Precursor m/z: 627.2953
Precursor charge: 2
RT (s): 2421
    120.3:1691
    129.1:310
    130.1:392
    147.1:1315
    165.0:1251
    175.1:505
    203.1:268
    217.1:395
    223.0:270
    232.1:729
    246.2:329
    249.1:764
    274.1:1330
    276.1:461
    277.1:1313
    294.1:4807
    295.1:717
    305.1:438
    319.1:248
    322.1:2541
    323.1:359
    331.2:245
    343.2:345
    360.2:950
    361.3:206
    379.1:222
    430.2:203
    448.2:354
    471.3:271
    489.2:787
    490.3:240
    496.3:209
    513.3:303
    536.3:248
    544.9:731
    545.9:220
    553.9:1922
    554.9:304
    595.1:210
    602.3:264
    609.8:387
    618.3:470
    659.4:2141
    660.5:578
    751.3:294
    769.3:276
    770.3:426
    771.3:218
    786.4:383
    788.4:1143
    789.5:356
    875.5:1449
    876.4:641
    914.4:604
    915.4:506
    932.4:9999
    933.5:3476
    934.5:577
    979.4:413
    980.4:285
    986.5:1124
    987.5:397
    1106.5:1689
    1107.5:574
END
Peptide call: FC[Propionamide]GSEGLENVK
Chance of being right: 90%
Not ruled out: none
Modifications: propionamide on C2; Molecular formula: C53H84N14O19S; Calculated monoisotopic mass: 1252.5758 Da; Matched intensity: 66%; Bond coverage: 10 of 10; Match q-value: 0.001; Neutral mass: 1252.576 Da
Ions assigned:
| m/z | ion |
|---|---|
| 147.1 | y(1) |
| 246.2 | y(2) |
| 360.2 | y(3) |
| 489.2 | y(4) |
| 602.3 | y(5) |
| 659.4 | y(6) |
| 788.4 | y(7) |
| 875.5 | y(8) |
| 932.4 | y(9) |
| 1106.5 | y(10) |
| 553.9 | y(10)²⁺ |
| 322.1 | b(2) |
| 379.1 | b(3) |
| 1107.5 | b(10) |
| 129.1 | y(1)-H2O |
| 130.1 | y(1)-NH3 |
| 343.2 | y(3)-NH3 |
| 471.3 | y(4)-H2O |
| 914.4 | y(9)-H2O |
| 448.2 | b(4)-H2O |
| 294.1 | a(2) |
| 618.3 | prec-H2O²⁺ |
| 490.3 | y(4) isotope |
| 660.5 | y(6) isotope |
| 789.5 | y(7) isotope |
| 933.5 | y(9) isotope |

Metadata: The peptides come from proteins digested with trypsin. Fragment spectra were generated by HCD and measured on Orbitrap Fusion. Fragment tolerance: 0.5 m/z.